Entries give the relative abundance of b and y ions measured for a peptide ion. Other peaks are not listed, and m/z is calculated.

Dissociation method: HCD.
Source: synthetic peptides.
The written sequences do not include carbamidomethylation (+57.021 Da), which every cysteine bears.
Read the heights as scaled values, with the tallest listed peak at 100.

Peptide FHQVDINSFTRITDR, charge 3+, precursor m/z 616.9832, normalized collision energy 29
175.1190 12 y1
285.1346 51 b2
413.1932 11 b3
498.2671 1 y8 2+
504.2776 2 y4
512.2616 2 b4
555.2885 2 y9 2+
595.2855 8 b10 2+
611.8306 20 y10 2+
627.2885 2 b5
669.3441 18 y11 2+
718.8782 40 y12 2+
740.3726 2 b6
782.9075 100 y13 2+
837.9153 2 b14 2+
851.4370 4 y14 2+

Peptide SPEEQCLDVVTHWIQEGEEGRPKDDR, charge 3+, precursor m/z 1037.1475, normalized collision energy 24
175.1190 60 y1
185.0921 22 b2
290.1459 100 y2
443.1772 19 b4
486.7465 14 y8 2+
571.2358 20 b5
708.3291 20 y12 2+
764.8712 19 y13 2+
926.4402 21 y15 2+
976.4464 53 b16 2+
976.9641 17 y16 2+
1026.4983 63 y17 2+
1076.0325 19 y18 2+
1133.5460 83 y19 2+
1190.0880 19 y20 2+
1270.1034 22 y21 2+
1398.6539 18 y23 2+
1410.6483 25 b24 2+

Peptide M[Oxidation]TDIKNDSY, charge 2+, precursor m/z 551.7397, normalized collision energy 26
182.0812 100 y1
249.0903 49 b2
269.1132 33 y2
364.1173 21 b3
370.1847 1 y6 2+
384.1401 2 y3
417.6867 11 b7 2+
427.6982 1 y7 2+
461.2028 36 b8 2+
477.2014 17 b4
498.1831 5 y4
605.2963 2 b5
626.2780 40 y5
719.3392 4 b6
739.3621 25 y6
834.3662 18 b7
854.3890 50 y7
921.3982 34 b8
955.4367 13 y8

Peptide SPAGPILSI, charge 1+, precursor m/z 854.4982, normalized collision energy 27
132.1019 1 y1
185.0921 6 b2
219.1339 2 y2
256.1292 6 b3
313.1506 15 b4
332.2180 10 y3
410.2034 9 b5
445.3021 1 y4
523.2875 81 b6
542.3548 42 y5
599.3763 31 y6
636.3715 100 b7
670.4134 6 y7
723.4036 30 b8
767.4662 12 y8

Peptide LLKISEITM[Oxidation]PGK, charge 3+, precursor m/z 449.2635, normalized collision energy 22
147.1128 3 y1
151.0972 1 y3 2+
204.1343 2 y2
224.6149 1 y4 2+
227.1754 13 b2
275.1387 19 y5 2+
278.1969 1 b5 2+
301.1870 46 y3
331.6807 14 y6 2+
342.7182 13 b6 2+
355.2704 4 b3
399.2602 6 b7 2+
439.7180 1 y8 2+
448.2224 21 y4
449.7840 19 b8 2+
468.3544 4 b4
496.2601 1 y9 2+
523.3018 2 b9 2+
549.2701 100 y5
555.3865 3 b5
560.3076 74 y10 2+
600.3389 1 b11 2+
616.8496 74 y11 2+
662.3542 25 y6
684.4291 64 b6
791.3968 2 y7
797.5131 9 b7
878.4288 5 y8
898.5608 2 b8
991.5129 6 y9
1045.5962 1 b9

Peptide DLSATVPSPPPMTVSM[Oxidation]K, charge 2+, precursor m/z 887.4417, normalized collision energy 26
147.1128 1 y1
229.1183 1 b2
294.1482 2 y2
316.1503 2 b3
381.1802 5 y3
480.2487 2 y4
488.2351 6 b5
502.2512 7 y9 2+
587.3035 8 b6
594.2936 2 y11 2+
906.4423 2 y8
1003.4951 27 y9
1090.5271 2 y10
1187.5798 100 y11
1286.6483 2 y12
1387.6960 2 y13